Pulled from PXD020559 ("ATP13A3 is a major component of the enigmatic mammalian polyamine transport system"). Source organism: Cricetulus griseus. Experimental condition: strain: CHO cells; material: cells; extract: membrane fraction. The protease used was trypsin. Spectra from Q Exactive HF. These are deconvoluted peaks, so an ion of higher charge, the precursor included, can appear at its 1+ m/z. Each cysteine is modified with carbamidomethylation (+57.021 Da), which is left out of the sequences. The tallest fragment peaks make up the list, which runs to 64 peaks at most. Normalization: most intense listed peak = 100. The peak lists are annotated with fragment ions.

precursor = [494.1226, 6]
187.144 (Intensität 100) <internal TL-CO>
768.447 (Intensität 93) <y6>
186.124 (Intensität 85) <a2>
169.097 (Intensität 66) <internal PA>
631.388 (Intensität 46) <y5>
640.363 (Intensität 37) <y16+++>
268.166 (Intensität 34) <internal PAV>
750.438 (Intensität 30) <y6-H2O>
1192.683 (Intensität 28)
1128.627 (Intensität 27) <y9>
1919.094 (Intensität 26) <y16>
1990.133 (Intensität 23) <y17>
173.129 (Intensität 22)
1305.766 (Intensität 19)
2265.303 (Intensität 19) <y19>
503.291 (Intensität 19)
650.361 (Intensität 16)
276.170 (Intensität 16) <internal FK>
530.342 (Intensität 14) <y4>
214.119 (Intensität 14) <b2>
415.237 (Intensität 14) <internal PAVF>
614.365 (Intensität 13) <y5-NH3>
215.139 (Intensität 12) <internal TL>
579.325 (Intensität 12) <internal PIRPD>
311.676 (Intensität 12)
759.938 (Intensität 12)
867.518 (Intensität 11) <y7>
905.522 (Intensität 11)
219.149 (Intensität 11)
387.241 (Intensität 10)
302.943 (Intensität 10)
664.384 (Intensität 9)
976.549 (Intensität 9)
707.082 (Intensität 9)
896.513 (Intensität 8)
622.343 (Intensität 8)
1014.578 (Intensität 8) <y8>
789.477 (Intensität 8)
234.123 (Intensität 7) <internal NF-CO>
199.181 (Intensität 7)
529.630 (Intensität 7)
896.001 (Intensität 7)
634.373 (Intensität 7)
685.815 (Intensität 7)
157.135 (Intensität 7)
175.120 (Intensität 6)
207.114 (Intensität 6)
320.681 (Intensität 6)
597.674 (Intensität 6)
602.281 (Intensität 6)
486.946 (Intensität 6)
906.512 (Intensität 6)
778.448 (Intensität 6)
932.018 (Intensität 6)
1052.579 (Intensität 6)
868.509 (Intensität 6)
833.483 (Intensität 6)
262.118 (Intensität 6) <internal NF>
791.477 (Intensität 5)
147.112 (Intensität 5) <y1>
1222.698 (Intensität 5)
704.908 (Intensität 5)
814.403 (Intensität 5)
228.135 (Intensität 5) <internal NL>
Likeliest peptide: NVTLPAVFKAPIRPDIVNFVHTNLRK [90%]
Modified residues: none | Chemical formula: C137H223N39O34 | Backbone bonds with an ion: 11 of 25 | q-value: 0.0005 | Order taken from the database: N1-V2, T3-V7, F8-K9, P11-V17, N23-R25